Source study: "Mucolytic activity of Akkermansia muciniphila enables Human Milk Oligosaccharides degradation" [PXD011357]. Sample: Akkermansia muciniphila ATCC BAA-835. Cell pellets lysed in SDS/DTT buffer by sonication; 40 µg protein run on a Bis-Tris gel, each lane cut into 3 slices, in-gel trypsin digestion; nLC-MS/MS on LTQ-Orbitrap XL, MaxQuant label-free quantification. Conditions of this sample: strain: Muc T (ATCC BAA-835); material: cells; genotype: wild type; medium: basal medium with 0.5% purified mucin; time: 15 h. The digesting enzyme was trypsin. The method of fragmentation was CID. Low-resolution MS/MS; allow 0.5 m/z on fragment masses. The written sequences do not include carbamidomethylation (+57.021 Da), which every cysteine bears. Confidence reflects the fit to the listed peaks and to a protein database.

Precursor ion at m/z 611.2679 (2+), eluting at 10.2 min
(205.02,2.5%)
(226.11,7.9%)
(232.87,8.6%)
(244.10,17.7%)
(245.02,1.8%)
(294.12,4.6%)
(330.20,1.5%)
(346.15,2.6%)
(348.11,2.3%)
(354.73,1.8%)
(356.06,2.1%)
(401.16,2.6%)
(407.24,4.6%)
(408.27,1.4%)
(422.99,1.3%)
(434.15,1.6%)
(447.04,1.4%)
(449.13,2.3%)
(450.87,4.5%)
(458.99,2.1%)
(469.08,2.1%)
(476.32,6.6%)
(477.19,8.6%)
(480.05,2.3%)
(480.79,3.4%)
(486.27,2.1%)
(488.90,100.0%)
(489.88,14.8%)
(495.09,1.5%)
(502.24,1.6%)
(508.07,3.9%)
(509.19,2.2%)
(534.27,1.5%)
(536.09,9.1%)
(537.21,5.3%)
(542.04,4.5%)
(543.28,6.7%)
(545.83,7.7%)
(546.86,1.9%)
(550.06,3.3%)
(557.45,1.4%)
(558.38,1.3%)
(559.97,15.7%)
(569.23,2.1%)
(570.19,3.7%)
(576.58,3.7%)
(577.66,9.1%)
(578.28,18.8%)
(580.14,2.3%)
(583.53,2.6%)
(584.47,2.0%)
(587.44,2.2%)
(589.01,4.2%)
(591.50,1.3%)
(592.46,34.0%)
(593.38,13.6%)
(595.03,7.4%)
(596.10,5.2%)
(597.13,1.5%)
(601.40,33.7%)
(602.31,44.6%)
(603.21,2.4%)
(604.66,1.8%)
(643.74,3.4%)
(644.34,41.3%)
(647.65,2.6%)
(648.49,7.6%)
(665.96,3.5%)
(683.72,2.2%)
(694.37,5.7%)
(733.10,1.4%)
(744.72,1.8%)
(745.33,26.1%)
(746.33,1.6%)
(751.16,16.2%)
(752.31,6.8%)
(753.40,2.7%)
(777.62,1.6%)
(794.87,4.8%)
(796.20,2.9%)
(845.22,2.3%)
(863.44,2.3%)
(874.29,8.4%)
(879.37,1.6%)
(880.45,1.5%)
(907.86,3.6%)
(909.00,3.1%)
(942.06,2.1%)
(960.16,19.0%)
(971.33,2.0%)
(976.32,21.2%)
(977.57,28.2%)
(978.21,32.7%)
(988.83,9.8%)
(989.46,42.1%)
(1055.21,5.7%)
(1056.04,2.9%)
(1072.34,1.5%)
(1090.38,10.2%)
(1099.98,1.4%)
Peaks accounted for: 244.10 -> y(2); 644.34 -> y(6); 745.33 -> y(7); 874.29 -> y(8); 989.46 -> y(9); 1090.38 -> y(10); 232.87 -> b(2); 348.11 -> b(3); 477.19 -> b(4); 578.28 -> b(5); 863.44 -> b(8); 978.21 -> b(9); 226.11 -> y(2)-H2O; 971.33 -> y(9)-H2O; 458.99 -> b(4)-H2O; 559.97 -> b(5)-H2O; 845.22 -> b(8)-H2O; 960.16 -> b(9)-H2O; 205.02 -> a(2); 449.13 -> a(4); 602.31 -> p-H2O^2; 746.33 -> y(7) isotope
Peptide: MTDETPSTDPK (confidence 0.99)
Modified residues: none
Elemental formula: C49H80N12O22S
Monoisotopic mass: 1220.5231 Da
Precursor error: -1.5 ppm
Bond coverage: 7 of 10
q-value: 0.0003
Protein: Uncharacterized protein (Amuc_1704, B2UMG6)
Species: Akkermansia muciniphila
Residues the ladder does not order: P6-T8, P10-K11